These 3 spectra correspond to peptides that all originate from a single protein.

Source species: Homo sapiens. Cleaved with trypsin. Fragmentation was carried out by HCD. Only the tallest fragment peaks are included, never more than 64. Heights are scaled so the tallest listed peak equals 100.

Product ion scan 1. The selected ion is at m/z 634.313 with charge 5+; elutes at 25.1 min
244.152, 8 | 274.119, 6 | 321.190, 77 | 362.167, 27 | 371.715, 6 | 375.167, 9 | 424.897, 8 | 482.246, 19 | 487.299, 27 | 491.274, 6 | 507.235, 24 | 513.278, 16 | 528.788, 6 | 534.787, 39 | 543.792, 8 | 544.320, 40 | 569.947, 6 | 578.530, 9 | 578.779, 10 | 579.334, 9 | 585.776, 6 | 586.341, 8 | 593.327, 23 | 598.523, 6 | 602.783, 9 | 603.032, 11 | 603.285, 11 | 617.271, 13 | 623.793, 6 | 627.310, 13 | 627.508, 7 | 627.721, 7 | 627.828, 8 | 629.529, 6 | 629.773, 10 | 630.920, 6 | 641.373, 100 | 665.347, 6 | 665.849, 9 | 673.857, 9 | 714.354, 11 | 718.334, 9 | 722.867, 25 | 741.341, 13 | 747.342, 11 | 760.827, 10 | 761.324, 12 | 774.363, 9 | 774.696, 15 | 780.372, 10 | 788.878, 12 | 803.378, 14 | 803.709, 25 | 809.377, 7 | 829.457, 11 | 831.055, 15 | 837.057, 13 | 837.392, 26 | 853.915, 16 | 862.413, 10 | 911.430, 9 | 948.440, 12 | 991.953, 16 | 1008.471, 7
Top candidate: RRRATSPSSSVSGDFDDGHHSVSTPGPSRK 99%
Annotation:
- 487.299: y4
- 244.152: y4++
- 544.320: y5
- 641.373: y6
- 321.190: y6++
- 371.715: y7++
- 829.457: y8
- 673.857: y13++
- 788.878: y15++
- 862.413: y16++
- 948.440: y18++
- 991.953: y19++
- 543.792: b10++
- 593.327: b11++
- 424.897: b12+++
- 665.347: b13++
- 722.867: b14++
- 482.246: b14+++
- 853.915: b16++
- 911.430: b17++
- 1008.471: b19++
- 718.334: b20+++
- 747.342: b21+++
- 780.372: b22+++
- 809.377: b23+++
- 491.274: b9-H2O++
- 534.787: b10-H2O++
- 714.354: b14-NH3++
- 665.849: b13++ 13C

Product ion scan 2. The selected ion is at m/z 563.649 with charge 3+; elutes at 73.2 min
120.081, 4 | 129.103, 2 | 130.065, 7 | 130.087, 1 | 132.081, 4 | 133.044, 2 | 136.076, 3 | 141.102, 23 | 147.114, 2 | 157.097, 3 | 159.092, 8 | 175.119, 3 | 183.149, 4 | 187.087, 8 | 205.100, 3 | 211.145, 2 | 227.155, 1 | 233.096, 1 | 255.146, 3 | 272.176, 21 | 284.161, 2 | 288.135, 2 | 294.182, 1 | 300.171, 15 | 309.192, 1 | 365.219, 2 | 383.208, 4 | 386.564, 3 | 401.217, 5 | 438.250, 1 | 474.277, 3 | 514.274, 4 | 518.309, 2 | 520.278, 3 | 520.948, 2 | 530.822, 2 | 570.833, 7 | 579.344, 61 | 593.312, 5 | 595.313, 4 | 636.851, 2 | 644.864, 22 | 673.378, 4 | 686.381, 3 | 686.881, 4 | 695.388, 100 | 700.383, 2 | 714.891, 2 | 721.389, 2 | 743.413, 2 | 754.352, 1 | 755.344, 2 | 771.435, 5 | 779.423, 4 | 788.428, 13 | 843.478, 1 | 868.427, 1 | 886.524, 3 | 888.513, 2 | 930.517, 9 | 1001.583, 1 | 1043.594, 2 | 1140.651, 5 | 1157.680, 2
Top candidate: LWTMPISSVRFVPR 99%
Annotation:
- 175.119: y1
- 518.309: y4
- 474.277: y8++
- 530.822: y9++
- 1157.680: y10
- 579.344: y10++
- 644.864: y11++
- 695.388: y12++
- 788.428: y13++
- 300.171: b2
- 401.217: b3
- 255.146: y2-NH3
- 843.478: y7-NH3
- 930.517: y8-NH3
- 1043.594: y9-NH3
- 1140.651: y10-NH3
- 570.833: y10-NH3++
- 686.381: y12-H2O++
- 686.881: y12-NH3++
- 779.423: y13-H2O++
- 383.208: b3-H2O
- 700.383: b12-H2O++
- 183.149: internal PI-CO
- 205.100: internal TM-CO
- 211.145: internal PI
- 233.096: internal TM
- 288.135: internal WT
- 120.081: imm F
- 159.092: imm W

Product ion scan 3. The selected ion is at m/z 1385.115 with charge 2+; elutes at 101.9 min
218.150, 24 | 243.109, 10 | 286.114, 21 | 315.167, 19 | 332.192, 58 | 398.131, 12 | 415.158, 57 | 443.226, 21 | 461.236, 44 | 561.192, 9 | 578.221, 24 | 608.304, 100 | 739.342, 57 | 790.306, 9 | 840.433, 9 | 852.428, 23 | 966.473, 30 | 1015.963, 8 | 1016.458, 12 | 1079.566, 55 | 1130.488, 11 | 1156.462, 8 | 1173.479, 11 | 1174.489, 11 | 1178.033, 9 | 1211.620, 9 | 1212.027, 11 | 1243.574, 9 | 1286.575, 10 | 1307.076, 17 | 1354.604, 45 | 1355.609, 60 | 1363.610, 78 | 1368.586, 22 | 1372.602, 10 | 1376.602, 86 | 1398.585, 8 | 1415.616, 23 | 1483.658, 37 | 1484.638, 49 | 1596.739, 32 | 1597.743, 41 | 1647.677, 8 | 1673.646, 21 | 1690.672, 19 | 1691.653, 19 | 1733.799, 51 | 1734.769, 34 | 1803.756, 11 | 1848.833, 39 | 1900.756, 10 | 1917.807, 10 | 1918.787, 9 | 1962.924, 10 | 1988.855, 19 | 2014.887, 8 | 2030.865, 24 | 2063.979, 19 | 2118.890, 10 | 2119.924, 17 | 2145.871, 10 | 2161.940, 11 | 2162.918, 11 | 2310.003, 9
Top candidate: [Carbamyl]-NQEYETLDHLEC[Carbamidomethyl]DLNLMFENAK 99%
Annotation:
- 218.150: y2
- 332.192: y3
- 461.236: y4
- 608.304: y5
- 739.342: y6
- 852.428: y7
- 966.473: y8
- 1079.566: y9
- 1354.604: y11
- 1483.658: y12
- 1596.739: y13
- 1733.799: y14
- 1848.833: y15
- 1178.033: y19++
- 286.114: b2
- 415.158: b3
- 578.221: b4
- 1173.479: b9
- 1286.575: b10
- 1415.616: b11
- 1690.672: b13
- 1803.756: b14
- 1917.807: b15
- 2030.865: b16
- 2161.940: b17
- 315.167: y3-NH3
- 443.226: y4-H2O
- 398.131: b3-NH3
- 561.192: b4-NH3
- 790.306: b6-H2O
- 1156.462: b9-NH3
- 1398.585: b11-NH3
- 1673.646: b13-NH3
- 1900.756: b15-NH3
- 1376.602: p-NH3++
- 1174.489: b9 13C
- 1355.609: y11 13C
- 1597.743: y13 13C

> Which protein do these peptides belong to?
Protein polybromo-1 (PBRM1, Q86U86).